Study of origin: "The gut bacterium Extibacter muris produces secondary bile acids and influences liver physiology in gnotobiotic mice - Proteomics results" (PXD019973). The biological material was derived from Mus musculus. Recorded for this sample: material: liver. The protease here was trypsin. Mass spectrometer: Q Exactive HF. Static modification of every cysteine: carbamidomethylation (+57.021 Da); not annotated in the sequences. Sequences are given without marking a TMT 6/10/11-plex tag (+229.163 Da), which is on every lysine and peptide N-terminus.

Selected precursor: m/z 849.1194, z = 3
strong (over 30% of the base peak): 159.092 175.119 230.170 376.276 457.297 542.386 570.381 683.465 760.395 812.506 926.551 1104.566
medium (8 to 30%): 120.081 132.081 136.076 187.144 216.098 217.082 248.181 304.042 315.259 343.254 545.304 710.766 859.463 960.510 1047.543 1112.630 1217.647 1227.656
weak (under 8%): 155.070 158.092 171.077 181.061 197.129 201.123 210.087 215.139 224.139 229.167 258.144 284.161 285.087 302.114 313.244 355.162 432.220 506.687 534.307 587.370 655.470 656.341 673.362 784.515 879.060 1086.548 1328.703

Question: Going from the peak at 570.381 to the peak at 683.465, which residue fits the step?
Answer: The separation is 113.084, consistent with leucine or isoleucine (L/I) at residue mass 113.084.

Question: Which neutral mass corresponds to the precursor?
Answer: That works out to 2544.336 Da: (m/z − 1.00728) × 3.

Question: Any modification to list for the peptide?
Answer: No, none to report.

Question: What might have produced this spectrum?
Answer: LNLLENWDTLGSTVSQLQER
Match probability: 0.99
Lower-ranked matches: nothing close

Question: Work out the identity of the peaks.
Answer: {"y1-NH3+": 158.092, "imm W": 159.092, "y1+": 175.119, "internal-TL-CO": 187.144, "internal-TL-H2O": 197.129, "internal-TV": 201.123, "internal-TL": 215.139, "internal-SQ": 216.098, "internal-DT": 217.082, "cleaved tag": 230.170, "internal-LGS": 258.144, "internal-WD": 302.114, "a1+": 315.259, "b1+": 343.254, "y3+": 432.220, "b2+": 457.297, "a3+": 542.386, "y4+": 545.304, "b3+": 570.381, "a4+": 655.470, "y5-NH3+": 656.341, "y5+": 673.362, "b4+": 683.465, "y6+": 760.395, "a5+": 784.515, "b5+": 812.506, "y7+": 859.463, "b6+": 926.551, "y8+": 960.510, "y9+": 1047.543, "y10-H2O+": 1086.548, "y10+": 1104.566, "b7+": 1112.630, "y11+": 1217.647, "b8+": 1227.656, "b9+": 1328.703}